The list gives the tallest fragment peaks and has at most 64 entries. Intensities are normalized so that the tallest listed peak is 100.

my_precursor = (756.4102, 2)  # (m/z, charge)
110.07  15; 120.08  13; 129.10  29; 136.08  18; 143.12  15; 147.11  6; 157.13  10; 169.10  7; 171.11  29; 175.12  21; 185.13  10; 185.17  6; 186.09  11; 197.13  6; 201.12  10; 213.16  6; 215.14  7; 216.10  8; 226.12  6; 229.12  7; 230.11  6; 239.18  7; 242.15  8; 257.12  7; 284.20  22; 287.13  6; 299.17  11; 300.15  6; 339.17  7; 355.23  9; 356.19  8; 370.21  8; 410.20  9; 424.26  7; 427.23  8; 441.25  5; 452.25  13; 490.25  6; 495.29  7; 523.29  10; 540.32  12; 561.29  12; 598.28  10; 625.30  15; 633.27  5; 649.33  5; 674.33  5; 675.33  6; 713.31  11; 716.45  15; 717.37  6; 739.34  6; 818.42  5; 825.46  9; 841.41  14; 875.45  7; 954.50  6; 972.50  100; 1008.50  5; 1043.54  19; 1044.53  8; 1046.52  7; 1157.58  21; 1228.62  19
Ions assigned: y4 at 490.25 | y5 at 561.29 | y8 at 818.42 | y9 at 875.45 | y10 at 972.50 | y11 at 1043.54 | y12 at 1157.58 | y13 at 1228.62 | b2 at 171.11 | b3 at 284.20 | b4 at 355.23 | b6 at 540.32 | y10-H2O at 954.50 | b5-NH3 at 452.25 | b6-NH3 at 523.29 | a2 at 143.12 | internal-AI-CO at 157.13 | internal-AP at 169.10 | internal-AI at 185.13 | internal-AN at 186.09 | internal-GTG at 216.10 | internal-APG at 226.12 | internal-ANA at 257.12 | internal-IAN at 299.17 | internal-AIAN at 370.21
Likeliest peptide: VAIANAPGTGVADDKL (almost certain)
Molecular formula: C65H110N18O23; Theoretical neutral mass: 1510.7991 Da; Precursor error: +4.4 ppm; Share of listed intensity explained: 52%; Residues whose order the peaks leave open: V1-A2, T9-V11, D13-L16

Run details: The sample was digested using trypsin. Fragmentation: HCD; instrument: Q Exactive.